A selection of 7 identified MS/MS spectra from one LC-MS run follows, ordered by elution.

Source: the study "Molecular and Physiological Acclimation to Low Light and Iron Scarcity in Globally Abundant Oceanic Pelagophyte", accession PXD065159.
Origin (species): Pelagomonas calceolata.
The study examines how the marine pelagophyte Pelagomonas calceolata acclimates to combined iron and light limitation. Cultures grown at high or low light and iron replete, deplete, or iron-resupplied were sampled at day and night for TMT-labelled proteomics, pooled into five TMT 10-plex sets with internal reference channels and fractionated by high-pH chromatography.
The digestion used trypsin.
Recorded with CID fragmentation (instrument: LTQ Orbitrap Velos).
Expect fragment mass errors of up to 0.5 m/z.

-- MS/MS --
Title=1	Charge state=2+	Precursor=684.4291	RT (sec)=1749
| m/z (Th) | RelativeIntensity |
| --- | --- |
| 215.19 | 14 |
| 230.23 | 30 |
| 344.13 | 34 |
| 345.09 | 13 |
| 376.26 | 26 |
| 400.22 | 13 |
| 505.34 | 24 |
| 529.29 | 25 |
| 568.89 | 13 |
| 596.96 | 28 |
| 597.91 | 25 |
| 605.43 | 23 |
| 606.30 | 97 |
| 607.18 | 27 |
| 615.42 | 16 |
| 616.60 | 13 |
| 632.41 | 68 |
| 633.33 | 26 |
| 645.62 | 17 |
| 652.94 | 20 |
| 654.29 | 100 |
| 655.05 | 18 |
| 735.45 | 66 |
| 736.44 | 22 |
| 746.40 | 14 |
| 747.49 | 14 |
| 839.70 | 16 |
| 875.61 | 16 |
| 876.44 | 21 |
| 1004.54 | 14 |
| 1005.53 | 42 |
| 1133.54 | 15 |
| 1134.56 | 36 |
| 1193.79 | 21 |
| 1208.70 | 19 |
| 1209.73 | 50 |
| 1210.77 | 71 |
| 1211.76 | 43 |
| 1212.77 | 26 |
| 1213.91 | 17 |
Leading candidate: [TMT6plex]-AVEIK[TMT6plex]HGR (0.90)
Matched peaks:
215.19,y2-NH3+
400.22,b2+
529.29,b3+
568.89,b6++
839.70,y5+
1193.79,b7+

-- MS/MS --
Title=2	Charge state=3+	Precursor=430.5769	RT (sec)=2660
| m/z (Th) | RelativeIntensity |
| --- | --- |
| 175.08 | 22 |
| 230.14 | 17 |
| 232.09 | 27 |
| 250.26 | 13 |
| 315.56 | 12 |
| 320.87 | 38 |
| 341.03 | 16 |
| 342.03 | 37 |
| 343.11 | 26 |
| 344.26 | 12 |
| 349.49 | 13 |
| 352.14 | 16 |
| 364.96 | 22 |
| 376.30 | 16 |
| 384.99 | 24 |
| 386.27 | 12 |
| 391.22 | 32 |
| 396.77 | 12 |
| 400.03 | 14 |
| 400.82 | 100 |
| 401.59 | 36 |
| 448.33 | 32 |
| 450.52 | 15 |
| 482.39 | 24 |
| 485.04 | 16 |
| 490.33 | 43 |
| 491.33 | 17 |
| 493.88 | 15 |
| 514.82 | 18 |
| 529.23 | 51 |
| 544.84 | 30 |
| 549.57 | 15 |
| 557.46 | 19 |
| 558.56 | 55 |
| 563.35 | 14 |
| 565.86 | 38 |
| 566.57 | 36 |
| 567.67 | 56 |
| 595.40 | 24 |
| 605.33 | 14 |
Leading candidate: [TMT6plex]-RLWDVSER (0.99)
Matched peaks:
175.08,y1+
250.26,b2++
386.27,b1+
391.22,y3+
400.82,b4++
450.52,b5++
482.39,b2-NH3+
490.33,y4+
491.33,y4+ iso1
493.88,b6++
558.56,b7++
605.33,y5+

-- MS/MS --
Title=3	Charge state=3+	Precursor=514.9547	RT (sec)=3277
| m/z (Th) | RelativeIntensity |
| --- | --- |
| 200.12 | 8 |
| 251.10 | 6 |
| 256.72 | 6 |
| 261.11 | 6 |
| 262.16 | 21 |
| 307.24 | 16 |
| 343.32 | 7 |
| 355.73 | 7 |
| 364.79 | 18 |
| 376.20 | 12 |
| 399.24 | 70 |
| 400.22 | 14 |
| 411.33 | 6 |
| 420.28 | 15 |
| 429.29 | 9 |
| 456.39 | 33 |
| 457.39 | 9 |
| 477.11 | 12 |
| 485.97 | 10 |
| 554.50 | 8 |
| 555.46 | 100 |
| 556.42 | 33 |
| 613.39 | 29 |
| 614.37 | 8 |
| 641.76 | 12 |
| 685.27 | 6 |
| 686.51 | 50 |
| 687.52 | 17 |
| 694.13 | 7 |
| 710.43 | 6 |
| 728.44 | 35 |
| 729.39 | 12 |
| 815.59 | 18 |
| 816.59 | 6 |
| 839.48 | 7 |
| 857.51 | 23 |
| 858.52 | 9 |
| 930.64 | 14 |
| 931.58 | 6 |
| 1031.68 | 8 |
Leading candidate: [TMT6plex]-LLVMEDTLHSR (0.99)
Matched peaks:
200.12,y3++
256.72,y4++
262.16,y2+
307.24,y5++
343.32,b1+
355.73,y6-H2O++
364.79,y6++
399.24,y3+
400.22,y3+ iso1
420.28,y7-H2O++
429.29,y7++
456.39,b2+
457.39,b2+ iso1
485.97,y8-H2O++
555.46,b3+
556.42,b3+ iso1
613.39,y5+
614.37,y5+ iso1
641.76,b9++
685.27,b10++
686.51,b4+
687.52,b4+ iso1
710.43,y6-H2O+
728.44,y6+
729.39,y6+ iso1
815.59,b5+
816.59,b5+ iso1
839.48,y7-H2O+
857.51,y7+
858.52,y7+ iso1
930.64,b6+
931.58,b6+ iso1
1031.68,b7+

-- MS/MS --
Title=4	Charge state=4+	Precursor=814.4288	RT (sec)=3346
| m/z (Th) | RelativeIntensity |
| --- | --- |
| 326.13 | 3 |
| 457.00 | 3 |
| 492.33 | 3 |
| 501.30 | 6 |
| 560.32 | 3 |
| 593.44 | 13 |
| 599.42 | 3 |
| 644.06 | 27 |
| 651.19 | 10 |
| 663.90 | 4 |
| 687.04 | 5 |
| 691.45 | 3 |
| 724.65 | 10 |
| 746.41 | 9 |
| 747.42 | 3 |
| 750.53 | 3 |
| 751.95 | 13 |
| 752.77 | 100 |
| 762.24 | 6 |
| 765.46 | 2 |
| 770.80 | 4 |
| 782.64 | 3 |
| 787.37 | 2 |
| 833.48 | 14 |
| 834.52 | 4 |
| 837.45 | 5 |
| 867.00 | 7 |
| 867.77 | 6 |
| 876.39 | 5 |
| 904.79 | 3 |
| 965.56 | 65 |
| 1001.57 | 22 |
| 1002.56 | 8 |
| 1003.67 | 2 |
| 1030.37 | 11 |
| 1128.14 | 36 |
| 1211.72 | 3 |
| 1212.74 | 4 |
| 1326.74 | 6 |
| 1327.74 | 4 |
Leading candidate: [TMT6plex]-STAAGESPAPVEPVVEGFDPEEAGIGK[TMT6plex]R (0.90)
Matched peaks:
560.32,b4+
593.44,y9++
644.06,y16+++
651.19,y10++
724.65,y11++
746.41,b6+
747.42,b6+ iso1
762.24,b14++
833.48,b7+
834.52,b7+ iso1
837.45,y22+++
904.79,b17++
1001.57,b9+
1002.56,b9+ iso1
1211.72,y21++
1326.74,b12+
1327.74,b12+ iso1

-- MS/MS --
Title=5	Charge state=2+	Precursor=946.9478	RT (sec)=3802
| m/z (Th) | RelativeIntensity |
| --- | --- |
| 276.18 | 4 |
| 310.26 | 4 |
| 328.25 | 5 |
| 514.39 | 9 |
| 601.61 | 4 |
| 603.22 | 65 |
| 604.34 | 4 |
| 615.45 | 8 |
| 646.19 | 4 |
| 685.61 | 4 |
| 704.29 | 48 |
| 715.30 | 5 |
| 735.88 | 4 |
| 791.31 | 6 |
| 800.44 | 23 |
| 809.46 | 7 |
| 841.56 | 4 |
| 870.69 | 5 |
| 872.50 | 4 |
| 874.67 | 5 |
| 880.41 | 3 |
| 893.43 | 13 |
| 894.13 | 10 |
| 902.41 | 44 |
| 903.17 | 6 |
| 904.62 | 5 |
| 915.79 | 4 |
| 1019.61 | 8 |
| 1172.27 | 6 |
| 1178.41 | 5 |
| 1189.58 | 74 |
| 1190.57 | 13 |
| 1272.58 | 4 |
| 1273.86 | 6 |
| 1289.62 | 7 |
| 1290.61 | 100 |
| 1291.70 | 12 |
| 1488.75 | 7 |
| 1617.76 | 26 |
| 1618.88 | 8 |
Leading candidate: [TMT6plex]-LEENGC[Carbamidomethyl]SGLTPTEWA (0.99)
Matched peaks:
276.18,y2+
603.22,y5+
604.34,y5+ iso1
704.29,y6+
715.30,b4+
1019.61,b7+
1178.41,y11+
1189.58,b9+
1190.57,b9+ iso1
1272.58,b10-H2O+
1290.61,b10+
1291.70,b10+ iso1
1488.75,b12+
1617.76,b13+
1618.88,b13+ iso1

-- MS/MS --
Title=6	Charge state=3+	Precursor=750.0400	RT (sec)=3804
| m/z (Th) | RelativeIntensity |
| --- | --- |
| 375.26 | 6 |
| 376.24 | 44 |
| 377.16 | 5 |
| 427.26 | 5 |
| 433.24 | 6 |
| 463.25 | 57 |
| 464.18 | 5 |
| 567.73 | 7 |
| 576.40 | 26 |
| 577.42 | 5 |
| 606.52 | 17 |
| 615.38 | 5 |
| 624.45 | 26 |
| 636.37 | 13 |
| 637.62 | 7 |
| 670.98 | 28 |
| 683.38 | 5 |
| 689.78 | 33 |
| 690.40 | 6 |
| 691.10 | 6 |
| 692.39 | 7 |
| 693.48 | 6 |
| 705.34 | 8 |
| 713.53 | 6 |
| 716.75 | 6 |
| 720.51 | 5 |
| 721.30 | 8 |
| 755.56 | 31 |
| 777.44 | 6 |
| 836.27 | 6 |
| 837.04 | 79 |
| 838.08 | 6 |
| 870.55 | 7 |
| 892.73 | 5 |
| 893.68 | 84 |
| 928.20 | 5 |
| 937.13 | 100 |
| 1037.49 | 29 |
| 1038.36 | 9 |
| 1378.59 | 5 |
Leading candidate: [TMT6plex]-TC[Carbamidomethyl]DTSDGAPLMMYISK[TMT6plex] (0.90)
Matched peaks:
376.24,y1+
377.16,y1+ iso1
463.25,y2+ or a2+
567.73,b9++
576.40,y3+
577.42,y3+ iso1
606.52,y8++
615.38,b10-H2O++
624.45,b10++
689.78,b11++
755.56,b12++
837.04,b13++
870.55,y5+
893.68,b14++
937.13,b15++
1037.49,b8+
1038.36,b8+ iso1
1378.59,b11+

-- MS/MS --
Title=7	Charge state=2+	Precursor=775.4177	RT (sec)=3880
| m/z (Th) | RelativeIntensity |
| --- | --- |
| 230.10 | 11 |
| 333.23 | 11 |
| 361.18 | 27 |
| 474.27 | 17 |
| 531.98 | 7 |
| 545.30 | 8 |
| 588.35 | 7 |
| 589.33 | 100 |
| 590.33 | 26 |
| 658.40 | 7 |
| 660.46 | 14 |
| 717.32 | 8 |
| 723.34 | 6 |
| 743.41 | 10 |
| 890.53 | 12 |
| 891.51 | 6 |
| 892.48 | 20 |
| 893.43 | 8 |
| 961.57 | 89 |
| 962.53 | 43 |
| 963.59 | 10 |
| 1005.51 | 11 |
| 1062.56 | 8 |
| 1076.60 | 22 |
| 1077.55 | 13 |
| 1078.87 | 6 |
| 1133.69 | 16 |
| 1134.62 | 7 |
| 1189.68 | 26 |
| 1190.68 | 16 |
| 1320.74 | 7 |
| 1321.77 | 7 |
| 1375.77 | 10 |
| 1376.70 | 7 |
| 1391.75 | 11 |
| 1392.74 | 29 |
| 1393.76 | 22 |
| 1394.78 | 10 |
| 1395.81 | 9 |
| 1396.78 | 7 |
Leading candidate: [TMT6plex]-MIDATMLGAIER (0.99)
Matched peaks:
333.23,a1+
361.18,b1+
474.27,b2+
545.30,y5+
589.33,b3+
590.33,b3+ iso1
658.40,y6+
660.46,b4+
743.41,b5-H2O+
890.53,y8+
891.51,y8+ iso1
892.48,b6+
893.43,b6+ iso1
961.57,y9+
962.53,y9+ iso1
1005.51,b7+
1062.56,b8+
1076.60,y10+
1077.55,y10+ iso1
1133.69,b9+
1134.62,b9+ iso1
1189.68,y11+
1190.68,y11+ iso1
1375.77,b11+
1376.70,b11+ iso1